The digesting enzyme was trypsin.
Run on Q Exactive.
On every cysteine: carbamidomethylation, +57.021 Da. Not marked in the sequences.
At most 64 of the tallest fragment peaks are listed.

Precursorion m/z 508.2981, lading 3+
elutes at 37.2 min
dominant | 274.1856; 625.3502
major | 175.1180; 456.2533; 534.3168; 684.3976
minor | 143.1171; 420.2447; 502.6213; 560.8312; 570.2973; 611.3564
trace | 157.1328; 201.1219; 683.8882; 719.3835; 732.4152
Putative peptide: RALDNIRPALEVR [0.99]
PTMs: none; Mass error: -1.0 ppm; Explained intensity: 88%; Residues whose order the peaks leave open: A2-D4, I6-R7, P8-L10
Assignments:
y1	175.1180
y2	274.1856
y6	684.3976
y9++	534.3168
y12++	683.8882
b4	456.2533
b5	570.2973
b7++	420.2447
b10++	560.8312
b11++	625.3502
parent-NH3+++	502.6213